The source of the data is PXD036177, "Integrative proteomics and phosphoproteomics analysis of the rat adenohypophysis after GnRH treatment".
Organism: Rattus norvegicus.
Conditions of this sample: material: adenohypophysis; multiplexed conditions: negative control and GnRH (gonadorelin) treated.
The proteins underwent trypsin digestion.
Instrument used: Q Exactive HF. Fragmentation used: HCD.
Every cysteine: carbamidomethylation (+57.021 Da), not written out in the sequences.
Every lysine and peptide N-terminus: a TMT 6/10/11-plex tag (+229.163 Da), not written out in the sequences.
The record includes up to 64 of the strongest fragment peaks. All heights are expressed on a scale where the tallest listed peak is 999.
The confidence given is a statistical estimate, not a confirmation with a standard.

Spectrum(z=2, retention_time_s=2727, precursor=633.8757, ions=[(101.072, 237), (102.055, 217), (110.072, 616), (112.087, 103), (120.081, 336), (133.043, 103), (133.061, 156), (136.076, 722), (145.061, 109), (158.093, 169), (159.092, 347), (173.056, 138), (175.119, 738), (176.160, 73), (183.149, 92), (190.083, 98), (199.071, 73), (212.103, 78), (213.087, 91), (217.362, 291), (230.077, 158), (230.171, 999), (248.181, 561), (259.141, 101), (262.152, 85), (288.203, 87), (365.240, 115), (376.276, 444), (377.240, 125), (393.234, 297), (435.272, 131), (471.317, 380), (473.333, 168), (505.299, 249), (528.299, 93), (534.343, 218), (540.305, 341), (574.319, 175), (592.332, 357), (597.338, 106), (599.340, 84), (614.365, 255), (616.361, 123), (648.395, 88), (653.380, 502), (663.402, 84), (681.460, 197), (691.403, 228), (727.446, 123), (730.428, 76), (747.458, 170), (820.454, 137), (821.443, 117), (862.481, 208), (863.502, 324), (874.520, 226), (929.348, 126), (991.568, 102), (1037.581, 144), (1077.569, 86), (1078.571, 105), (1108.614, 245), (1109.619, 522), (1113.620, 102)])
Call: YFLPIQTR
P(correct): 0.99
Next best: none close
Modifications: only the fixed ones; Intensity explained: 38%; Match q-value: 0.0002; Protein match: Thioesterase superfamily member 7 (Them7, A0A0G2JYZ9); Residues the ladder does not order: P4-Q6
Fragment assignments:
101.072	immonium Q
112.087	immonium R-NH3
120.081	immonium F
136.076	immonium Y
158.093	y1-NH3+
175.119	y1+
230.171	intact tag
259.141	y2-NH3+
365.240	a1+
393.234	b1+
540.305	b2+
597.338	y5-NH3+
614.365	y5+
653.380	b3+
727.446	y6+
874.520	y7+
991.568	b6+